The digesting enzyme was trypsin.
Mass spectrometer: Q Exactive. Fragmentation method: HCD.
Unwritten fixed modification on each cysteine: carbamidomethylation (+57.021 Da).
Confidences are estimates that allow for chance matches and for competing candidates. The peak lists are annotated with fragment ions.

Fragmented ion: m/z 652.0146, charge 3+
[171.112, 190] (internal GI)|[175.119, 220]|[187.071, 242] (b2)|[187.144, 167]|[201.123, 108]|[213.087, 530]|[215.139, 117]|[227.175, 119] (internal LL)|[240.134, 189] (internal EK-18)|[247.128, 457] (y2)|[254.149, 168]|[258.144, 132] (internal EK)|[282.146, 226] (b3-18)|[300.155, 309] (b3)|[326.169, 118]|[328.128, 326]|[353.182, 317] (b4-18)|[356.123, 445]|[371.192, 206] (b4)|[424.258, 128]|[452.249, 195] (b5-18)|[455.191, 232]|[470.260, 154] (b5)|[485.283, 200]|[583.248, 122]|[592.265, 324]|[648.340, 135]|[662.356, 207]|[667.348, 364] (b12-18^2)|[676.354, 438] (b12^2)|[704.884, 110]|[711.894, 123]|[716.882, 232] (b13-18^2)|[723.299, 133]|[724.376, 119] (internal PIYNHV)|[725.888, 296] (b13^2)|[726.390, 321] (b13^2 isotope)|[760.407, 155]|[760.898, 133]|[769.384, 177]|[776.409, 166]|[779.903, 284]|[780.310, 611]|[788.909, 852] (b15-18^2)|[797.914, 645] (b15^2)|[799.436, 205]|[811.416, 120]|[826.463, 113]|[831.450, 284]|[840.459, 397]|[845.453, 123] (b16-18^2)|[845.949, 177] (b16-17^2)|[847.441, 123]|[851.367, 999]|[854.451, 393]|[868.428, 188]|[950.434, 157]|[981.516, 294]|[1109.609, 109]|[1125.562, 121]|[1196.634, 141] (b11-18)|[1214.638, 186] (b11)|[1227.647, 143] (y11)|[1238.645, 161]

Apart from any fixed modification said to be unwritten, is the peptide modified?
No, nothing to report.

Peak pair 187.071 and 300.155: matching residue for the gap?
Measured gap 113.084 versus residue mass 113.084: a match to leucine or isoleucine (L/I).

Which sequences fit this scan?
EGIAVEKPIYNHVSGLLD
How sure: 99%